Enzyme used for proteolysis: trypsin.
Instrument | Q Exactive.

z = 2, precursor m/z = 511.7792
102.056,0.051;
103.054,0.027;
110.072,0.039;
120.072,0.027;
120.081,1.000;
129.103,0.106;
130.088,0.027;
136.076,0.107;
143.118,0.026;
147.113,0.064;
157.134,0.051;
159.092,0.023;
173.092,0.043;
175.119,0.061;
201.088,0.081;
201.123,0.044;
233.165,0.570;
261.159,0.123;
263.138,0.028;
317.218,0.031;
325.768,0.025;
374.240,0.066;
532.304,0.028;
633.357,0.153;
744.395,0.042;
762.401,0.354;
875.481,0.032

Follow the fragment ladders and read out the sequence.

Precursor (2+) at m/z 511.7792: neutral mass 1021.544 Da.

y-ion ladder, read starting at the C-terminus, from H2O plus a proton (19.018):
y1 147.113: +128.095 = K
y3 317.218: +170.105 = a gap that may be A + V, or G + L/I (this step gives no order)
y4 374.240: +57.022 = G
y6 532.304: +158.064 = a gap that may be A + S, or G + T (this step gives no order)
y7 633.357: +101.053 = T
y8 762.401: +129.044 = E
y9 875.481: +113.080 = L/I
Gap between the last y ion and the whole peptide (MH+): 147.07 = F

Putting the steps together: FLET[158.064 Da]G[170.105 Da]K. This is not a full sequence. L = Leu or Ile.

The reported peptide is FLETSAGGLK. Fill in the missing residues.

158.064: SA, 158.069 by calculation
170.105: GL, 170.106 by calculation
The whole peptide comes to 1021.544 Da, against 1021.544 measured.

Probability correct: 0.99
Marked peaks: 147.113 (y1), 317.218 (y3), 374.240 (y4), 532.304 (y6), 633.357 (y7), 762.401 (y8), 875.481 (y9), 261.159 (b2), 129.103 (y1-H2O), 130.088 (y1-NH3), 744.395 (y8-H2O), 233.165 (a2), 102.056 (immonium E), 120.081 (immonium F)